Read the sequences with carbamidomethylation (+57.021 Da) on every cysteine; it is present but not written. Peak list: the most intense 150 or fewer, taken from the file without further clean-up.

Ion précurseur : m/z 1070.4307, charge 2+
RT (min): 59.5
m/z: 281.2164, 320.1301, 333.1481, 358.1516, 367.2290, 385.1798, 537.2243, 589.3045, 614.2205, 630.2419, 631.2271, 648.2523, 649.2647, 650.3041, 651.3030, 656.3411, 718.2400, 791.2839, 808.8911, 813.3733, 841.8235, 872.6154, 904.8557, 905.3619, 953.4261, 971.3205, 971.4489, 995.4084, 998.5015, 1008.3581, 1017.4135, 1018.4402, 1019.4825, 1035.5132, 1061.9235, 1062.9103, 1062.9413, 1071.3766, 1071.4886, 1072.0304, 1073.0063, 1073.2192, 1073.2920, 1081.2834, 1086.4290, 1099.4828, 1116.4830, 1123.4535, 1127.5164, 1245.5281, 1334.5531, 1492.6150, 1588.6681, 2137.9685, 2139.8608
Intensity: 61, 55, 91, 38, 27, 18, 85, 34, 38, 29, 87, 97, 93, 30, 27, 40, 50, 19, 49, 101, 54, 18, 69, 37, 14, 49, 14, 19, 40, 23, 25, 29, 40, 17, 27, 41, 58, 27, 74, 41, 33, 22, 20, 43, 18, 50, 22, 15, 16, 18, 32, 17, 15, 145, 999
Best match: ANFEGECSEVGM[Oxidation]YLCMAR
Est. probability: 90%
Modifications: oxidation on M12; Monoisotopic mass: 2138.8530 Da; Error: -2.9 ppm; Explained intensity: 22%; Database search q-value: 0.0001
Labelled peaks: y4 (537.22), y5 (650.30), y6 (813.37), y8 (1017.41), y9 (1116.48), y10 (1245.53), y12 (1492.62), b3 (333.15), b6 (648.25), b10 (1123.45), y8-CH4SO (953.43), y9-NH3 (1099.48), b6-H2O (630.24), b6-NH3 (631.23), p-NH3²⁺ (1061.92)

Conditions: Cleaved with trypsin.